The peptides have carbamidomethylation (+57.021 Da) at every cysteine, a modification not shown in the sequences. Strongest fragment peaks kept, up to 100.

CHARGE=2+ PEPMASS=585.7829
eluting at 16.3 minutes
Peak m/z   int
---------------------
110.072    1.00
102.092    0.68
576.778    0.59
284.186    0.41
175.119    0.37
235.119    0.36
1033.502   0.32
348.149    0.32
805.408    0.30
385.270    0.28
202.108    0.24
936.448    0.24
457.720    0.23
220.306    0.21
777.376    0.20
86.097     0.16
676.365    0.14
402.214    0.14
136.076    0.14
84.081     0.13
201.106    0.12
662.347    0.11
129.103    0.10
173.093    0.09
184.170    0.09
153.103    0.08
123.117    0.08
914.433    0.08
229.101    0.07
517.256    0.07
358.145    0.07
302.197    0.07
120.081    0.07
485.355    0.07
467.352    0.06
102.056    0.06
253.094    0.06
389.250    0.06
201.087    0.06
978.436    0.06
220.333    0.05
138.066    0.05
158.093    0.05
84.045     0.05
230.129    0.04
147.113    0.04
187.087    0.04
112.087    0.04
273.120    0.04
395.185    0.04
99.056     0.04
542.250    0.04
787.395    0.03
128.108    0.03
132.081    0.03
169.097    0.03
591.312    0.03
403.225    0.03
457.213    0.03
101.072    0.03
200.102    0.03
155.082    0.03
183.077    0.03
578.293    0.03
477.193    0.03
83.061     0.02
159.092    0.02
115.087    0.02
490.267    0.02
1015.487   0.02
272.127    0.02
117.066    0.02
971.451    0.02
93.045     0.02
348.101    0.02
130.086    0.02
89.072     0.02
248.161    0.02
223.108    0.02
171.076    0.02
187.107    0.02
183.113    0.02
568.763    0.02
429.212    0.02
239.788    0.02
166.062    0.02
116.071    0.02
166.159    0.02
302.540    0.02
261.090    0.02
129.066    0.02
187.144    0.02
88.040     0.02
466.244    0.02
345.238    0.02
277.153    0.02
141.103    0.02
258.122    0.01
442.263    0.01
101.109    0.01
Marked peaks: 175.119: y1 +R, 490.267: y4 +SLD, 676.365: y6 +VS, 805.408: y7 +E, 936.448: y8 +M, 1033.502: y9 +P, 517.256: y9++, 235.119: b2 +HP, 158.093: y1-NH3, 273.120: y2-NH3, 787.395: y7-H2O, 1015.487: y9-H2O, 348.149: b3-H2O, 477.193: b4-H2O, 978.436: b9-H2O, 576.778: prec-H2O++, 169.097: internal VS-H2O, 187.107: internal VS, 201.106: internal PM-CO, 229.101: internal PM, 261.090: internal ME, 358.145: internal PME, 457.213: internal PMEV, 84.045: immonium E-H2O, 86.097: immonium L/I, 88.040: immonium D, 102.056: immonium E, 110.072: immonium H, 112.087: immonium R-NH3
Proposed peptide: HPMEVSSLDR - confident
Chemical formula: C48H79N15O17S; Theoretical neutral mass: 1169.5499 Da; Bonds covered: 6 of 9; Source protein: Uncharacterized protein (BN1205_033810, A0A125YIU6); Location: 256-265; Species: Toxoplasma gondii; Neutral mass: 1169.551 Da; Order not fixed by the main ion series: V5-S6, S7-D9

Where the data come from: Species sampled: Toxoplasma gondii RH. Sample details: strain: RH TIR1; material: tachyzoites grown in human foreskin fibroblasts; genotype: VMP1 auxin-inducible degron, HA-tagged; treatment: no auxin (IAA); time: 48 h post-infection; extract: anti-HA immunoprecipitate. Enzymatic digestion was performed using trypsin. The mass spectrometer used was Q Exactive HF, with HCD as the fragmentation method.